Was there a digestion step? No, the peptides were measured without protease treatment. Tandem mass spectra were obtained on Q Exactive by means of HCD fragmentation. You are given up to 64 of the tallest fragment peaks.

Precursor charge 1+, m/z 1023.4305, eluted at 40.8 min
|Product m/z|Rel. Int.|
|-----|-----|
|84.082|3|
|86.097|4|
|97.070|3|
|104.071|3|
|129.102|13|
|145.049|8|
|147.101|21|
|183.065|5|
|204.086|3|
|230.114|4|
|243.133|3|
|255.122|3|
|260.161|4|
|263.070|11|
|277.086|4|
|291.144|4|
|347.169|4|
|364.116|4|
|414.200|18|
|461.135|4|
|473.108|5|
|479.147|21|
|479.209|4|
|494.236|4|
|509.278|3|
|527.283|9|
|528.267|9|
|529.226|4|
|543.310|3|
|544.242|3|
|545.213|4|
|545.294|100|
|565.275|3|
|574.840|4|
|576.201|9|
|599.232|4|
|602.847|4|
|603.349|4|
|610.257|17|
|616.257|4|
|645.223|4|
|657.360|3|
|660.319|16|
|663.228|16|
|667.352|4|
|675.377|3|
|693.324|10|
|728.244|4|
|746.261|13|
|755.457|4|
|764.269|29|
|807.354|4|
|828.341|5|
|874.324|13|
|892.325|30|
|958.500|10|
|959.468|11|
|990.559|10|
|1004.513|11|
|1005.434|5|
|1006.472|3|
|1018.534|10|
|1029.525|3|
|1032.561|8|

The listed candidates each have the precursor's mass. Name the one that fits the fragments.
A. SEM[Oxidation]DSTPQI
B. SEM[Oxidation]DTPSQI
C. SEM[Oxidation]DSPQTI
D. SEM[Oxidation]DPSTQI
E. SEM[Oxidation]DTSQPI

D
Matched ions (b and y): 8 for A, 8 for B, 7 for C, 10 for D and 6 for E.

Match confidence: very high, 99%
Fragment ions: immonium L/I 86.097, TQ internal 230.114, y2 260.161, M[Oxidation]D internal 263.070, EM[Oxidation] internal 277.086, b3 364.116, PSTQ internal 414.200, b4-H2O 461.135, b4 479.147, y5-H2O 527.283, y5-NH3 528.267, y5 545.294, b5 576.201, b6-CH4SO 599.232, b6-H2O 645.223, y6 660.319, b6 663.228, b7-H2O 746.261, b7 764.269, y7 807.354, b8-CH4SO 828.341, b8-H2O 874.324, b8 892.325, precursor-H2O 1005.434